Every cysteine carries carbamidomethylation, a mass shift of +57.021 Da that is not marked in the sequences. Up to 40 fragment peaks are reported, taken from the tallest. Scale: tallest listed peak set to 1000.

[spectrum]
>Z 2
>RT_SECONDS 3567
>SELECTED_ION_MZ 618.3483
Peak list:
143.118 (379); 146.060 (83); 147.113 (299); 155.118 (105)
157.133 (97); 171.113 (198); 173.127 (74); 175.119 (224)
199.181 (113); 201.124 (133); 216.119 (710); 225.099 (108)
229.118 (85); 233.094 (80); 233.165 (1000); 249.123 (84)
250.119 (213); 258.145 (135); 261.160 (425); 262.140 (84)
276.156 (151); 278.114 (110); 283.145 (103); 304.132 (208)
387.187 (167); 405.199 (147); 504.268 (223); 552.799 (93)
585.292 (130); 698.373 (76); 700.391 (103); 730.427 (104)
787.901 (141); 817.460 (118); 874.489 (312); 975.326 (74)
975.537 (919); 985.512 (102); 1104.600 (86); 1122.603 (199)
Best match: IFTGSLLVEEK, confident, 99%
Formula: C57H94N12O18
Matched intensity: 57%
Bond coverage: 8 of 10
Annotated peaks:
147.113 y1
173.127 int. SL-CO
201.124 int. SL
229.118 int. VE
233.165 a2
249.123 int. FT
258.145 y2-H2O
261.160 b2
276.156 y2
387.187 y3-H2O
405.199 y3
504.268 y4
552.799 y10-H2O 2+
817.460 y7
874.489 y8
975.537 y9
1104.600 y10-H2O
1122.603 y10

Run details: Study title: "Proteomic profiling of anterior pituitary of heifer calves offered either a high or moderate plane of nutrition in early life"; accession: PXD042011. The specimen is from Bos taurus. The peptides result from digestion with trypsin. The fragmentation method was HCD, and the measurements were made on Q Exactive HF.